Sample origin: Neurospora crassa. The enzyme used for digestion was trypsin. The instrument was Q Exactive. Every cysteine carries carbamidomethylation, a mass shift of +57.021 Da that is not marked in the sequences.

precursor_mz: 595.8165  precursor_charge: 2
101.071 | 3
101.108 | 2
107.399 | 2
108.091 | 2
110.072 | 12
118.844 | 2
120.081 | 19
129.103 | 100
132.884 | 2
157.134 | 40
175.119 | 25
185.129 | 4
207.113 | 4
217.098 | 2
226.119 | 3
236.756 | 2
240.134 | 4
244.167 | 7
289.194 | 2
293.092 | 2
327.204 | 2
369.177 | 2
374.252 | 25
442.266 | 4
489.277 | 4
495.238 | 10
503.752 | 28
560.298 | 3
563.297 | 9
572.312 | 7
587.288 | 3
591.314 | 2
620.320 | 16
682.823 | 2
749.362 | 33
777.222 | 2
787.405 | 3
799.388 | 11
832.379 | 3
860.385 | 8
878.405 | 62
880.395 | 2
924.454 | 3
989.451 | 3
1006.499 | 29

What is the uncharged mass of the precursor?
1189.618 Da. Working: subtract the proton mass 1.00728 from the m/z, then multiply by 2.

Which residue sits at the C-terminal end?
Arginine, written R.

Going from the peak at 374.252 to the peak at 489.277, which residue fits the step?
The spacing of 115.025 matches aspartate (D), whose residue mass is 115.027.

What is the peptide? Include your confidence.
AIKEEMDAKR (almost certain, 99%)

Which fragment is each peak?
175.119 (y1) | 374.252 (y3) | 489.277 (y4) | 620.320 (y5) | 749.362 (y6) | 878.405 (y7) | 1006.499 (y8) | 503.752 (y8(2+)) | 560.298 (y9(2+)) | 185.129 (b2) | 442.266 (b4) | 495.238 (y8-17(2+)) | 157.134 (a2) | 101.108 (imm(K))